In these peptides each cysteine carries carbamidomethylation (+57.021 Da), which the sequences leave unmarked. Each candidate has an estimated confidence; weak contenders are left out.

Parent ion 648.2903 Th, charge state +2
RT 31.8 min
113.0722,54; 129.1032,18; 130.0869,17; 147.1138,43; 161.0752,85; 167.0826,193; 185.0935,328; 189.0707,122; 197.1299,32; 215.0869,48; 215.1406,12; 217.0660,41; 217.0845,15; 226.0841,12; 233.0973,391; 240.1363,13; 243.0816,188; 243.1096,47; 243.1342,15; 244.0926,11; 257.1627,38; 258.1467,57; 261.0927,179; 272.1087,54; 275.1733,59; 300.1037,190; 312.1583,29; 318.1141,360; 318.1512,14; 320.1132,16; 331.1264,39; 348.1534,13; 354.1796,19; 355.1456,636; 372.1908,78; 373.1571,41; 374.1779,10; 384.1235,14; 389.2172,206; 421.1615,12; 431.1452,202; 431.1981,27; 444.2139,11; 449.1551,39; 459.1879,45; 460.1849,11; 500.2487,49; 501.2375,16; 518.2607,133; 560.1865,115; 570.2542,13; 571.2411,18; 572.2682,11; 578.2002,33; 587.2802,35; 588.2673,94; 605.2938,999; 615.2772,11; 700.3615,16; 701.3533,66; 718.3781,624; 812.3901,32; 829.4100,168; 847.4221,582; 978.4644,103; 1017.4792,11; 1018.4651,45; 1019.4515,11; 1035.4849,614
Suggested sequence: EMGMEISENQK
Reliability: 0.99
Lower-ranked matches: none in contention
Mass error: +9.8 ppm | Taxon: Homo sapiens | Neutral mass: 1294.566 Da | Order not fixed by the main ion series: E1-M2
Ions assigned:
y1-H2O: 129.1032
y1-NH3: 130.0869
y1: 147.1138
internal-MG-CO: 161.0752
internal-MG: 189.0707
internal-EI-CO: 215.1406
internal-SE: 217.0845
internal-EN-H2O: 226.0841
a2: 233.0973
b2-H2O: 243.0816
internal-NQ: 243.1096
internal-EI: 243.1342
internal-EN: 244.0926
y2-H2O: 257.1627
y2-NH3: 258.1467
b2: 261.0927
y2: 275.1733
b3-H2O: 300.1037
b3: 318.1141
internal-MGM: 320.1132
internal-SEN: 331.1264
y3-NH3: 372.1908
internal-MEI: 374.1779
y3: 389.2172
a4: 421.1615
b4-H2O: 431.1452
internal-GMEI: 431.1981
internal-ISEN: 444.2139
b4: 449.1551
internal-SENQ: 459.1879
y4-H2O: 500.2487
y4-NH3: 501.2375
y4: 518.2607
b5-H2O: 560.1865
b5: 578.2002
y5-H2O: 587.2802
y5-NH3: 588.2673
y5: 605.2938
y6-H2O: 700.3615
y6-NH3: 701.3533
y6: 718.3781
y7-H2O: 829.4100
y7: 847.4221
y8: 978.4644
y9-H2O: 1017.4792
y9-NH3: 1018.4651
y9: 1035.4849

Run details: The origin of the sample is Homo sapiens. The sample was digested using trypsin. The experiment used HCD for fragmentation.